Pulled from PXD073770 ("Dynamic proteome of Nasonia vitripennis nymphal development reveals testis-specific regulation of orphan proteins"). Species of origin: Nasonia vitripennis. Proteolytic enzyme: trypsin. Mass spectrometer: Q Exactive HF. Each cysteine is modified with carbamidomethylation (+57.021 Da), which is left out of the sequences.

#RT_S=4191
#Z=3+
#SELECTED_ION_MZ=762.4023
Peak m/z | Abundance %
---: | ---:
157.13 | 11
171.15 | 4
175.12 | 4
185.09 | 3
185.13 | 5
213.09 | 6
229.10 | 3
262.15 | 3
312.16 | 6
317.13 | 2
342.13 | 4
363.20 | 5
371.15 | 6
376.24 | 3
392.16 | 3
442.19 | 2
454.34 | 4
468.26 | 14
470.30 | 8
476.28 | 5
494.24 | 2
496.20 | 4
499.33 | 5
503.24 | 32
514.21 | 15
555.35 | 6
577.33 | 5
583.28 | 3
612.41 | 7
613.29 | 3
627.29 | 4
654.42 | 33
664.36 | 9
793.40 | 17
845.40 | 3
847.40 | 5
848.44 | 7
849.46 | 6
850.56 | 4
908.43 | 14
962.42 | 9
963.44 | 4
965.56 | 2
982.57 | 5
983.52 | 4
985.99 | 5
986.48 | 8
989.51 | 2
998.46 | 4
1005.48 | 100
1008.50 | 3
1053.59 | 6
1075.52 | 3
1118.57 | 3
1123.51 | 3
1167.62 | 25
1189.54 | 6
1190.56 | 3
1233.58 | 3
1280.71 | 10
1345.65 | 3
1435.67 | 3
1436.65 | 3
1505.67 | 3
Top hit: ALKLEVPVDSDIPDESTITSR, secure, 99%
Monoisotopic mass: 2284.1798 Da; Mass error: +2.3 ppm; Share of listed intensity explained: 68%; Cleavages seen: 17 of 20; Source protein: ATP-citrate synthase (100119651, A0A7M7H182); Taxon: Nasonia vitripennis; Order not fixed by the main ion series: A1-L2, K3-E5
What each peak is: y1 at 175.12; y2 at 262.15; y3 at 363.20; y4 at 476.28; y5 at 577.33; y6 at 664.36; y7 at 793.40; y8 at 908.43; y9 at 1005.48; y9^2 at 503.24; y10 at 1118.57; y11 at 1233.58; y13 at 1435.67; b2 at 185.13; b5 at 555.35; b6 at 654.42; b7^2 at 376.24; b9 at 965.56; b11 at 1167.62; b12 at 1280.71; y9-H2O^2 at 494.24; a2 at 157.13; int. PD-CO at 185.09; int. PD at 213.09; int. PVD at 312.16; int. PDE at 342.13; int. KLEV at 470.30; int. PVDSD at 514.21